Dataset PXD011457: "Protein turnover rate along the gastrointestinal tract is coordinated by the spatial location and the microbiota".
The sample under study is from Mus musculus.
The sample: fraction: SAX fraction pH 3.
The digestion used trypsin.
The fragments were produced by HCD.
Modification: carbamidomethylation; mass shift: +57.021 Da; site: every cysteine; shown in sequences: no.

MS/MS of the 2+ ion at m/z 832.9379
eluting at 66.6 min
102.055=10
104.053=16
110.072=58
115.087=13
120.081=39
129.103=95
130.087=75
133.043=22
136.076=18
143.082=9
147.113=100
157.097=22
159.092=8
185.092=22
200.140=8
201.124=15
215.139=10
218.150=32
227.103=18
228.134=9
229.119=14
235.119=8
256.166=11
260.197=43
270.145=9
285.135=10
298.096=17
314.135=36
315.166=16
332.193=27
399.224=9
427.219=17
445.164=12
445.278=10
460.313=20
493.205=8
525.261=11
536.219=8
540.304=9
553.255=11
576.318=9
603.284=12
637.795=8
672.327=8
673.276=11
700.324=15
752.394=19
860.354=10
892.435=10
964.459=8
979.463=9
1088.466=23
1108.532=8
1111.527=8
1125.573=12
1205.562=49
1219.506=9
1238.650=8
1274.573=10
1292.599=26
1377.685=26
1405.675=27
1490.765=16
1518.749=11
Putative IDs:
1) SPELLARYCDSLLK (prob. 0.99)
PTMs: only the fixed ones
Chemical formula: C73H121N19O23S
Monoisotopic mass: 1663.8603 Da
Precursor error: +0.5 ppm
Intensity explained: 59%
Protein's organism: Mus musculus
Order not fixed by the main ion series: S1-P2, A6-D10
Fragment ions: 102.055 (immonium E); 129.103 (y1-H2O); 130.087 (y1-NH3); 133.043 (immonium C(cam)); 136.076 (immonium Y); 147.113 (y1); 157.097 (a2); 185.092 (b2); 201.124 (int(SL)); 227.103 (int(PE)); 260.197 (y2); 314.135 (b3); 399.224 (a4); 427.219 (b4); 460.313 (y4); 540.304 (b5); 603.284 (b10 2+); 637.795 (b11-H2O 2+); 1125.573 (y9); 1205.562 (b10); 1238.650 (y10); 1274.573 (b11-H2O); 1292.599 (b11); 1377.685 (a12); 1405.675 (b12); 1490.765 (a13); 1518.749 (b13)
Likely interfering peptide: AALCHFCIDMLNAK [z=2] - 143.082 (b2); 218.150 (y2); 256.166 (b3); 332.193 (y3); 445.278 (y4); 553.255 (b5); 576.318 (y5); 700.324 (b6); 860.354 (b7); 964.459 (y8); 1088.466 (b9); 1111.527 (y9); 1219.506 (b10)